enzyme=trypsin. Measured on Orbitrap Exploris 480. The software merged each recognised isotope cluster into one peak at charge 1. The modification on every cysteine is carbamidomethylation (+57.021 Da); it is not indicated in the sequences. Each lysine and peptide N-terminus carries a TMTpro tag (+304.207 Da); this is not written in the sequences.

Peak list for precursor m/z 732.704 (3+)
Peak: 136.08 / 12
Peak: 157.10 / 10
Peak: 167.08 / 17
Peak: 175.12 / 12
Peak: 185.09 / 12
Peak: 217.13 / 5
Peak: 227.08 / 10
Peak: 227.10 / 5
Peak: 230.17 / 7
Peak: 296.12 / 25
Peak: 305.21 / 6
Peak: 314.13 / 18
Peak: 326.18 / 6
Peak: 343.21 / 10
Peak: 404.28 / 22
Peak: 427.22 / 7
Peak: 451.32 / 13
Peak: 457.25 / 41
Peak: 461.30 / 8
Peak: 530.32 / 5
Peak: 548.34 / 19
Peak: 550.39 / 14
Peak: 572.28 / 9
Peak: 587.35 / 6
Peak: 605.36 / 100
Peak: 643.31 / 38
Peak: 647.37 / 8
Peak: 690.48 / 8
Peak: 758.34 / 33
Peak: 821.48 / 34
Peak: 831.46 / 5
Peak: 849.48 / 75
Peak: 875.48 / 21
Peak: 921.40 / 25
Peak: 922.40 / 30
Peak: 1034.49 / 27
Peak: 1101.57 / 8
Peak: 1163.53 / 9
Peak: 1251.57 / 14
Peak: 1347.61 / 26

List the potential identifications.
1. VGSGPFPSELYDADNPAR (high, 99%)

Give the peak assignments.
Y immonium (136.08), internal PS-CO (157.10), internal PS-H2O (167.08), y1 (175.12), internal PS (185.09), internal PSE-H2O (296.12), tag ion (305.21), internal PSE (314.13), y3-NH3 (326.18), y3 (343.21), b1 (404.28), internal PSEL (427.22), y4 (457.25), b2 (461.30), b3-H2O (530.32), b3 (548.34), y5 (572.28), b4-H2O (587.35), b4 (605.36), y6 (643.31), y7 (758.34), a6 (821.48), b6-H2O (831.46), b6 (849.48), y8 (921.40), y9 (1034.49), y10 (1163.53), y12 (1347.61)

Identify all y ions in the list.
y1, y3, y4, y5, y6, y7, y8, y9, y10 and y12.

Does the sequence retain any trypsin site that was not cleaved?
No missed cleavages.

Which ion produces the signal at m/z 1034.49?
The signal at m/z 1034.49 corresponds to y9, namely the last 9 residues (LYDADNPAR), charge 1+.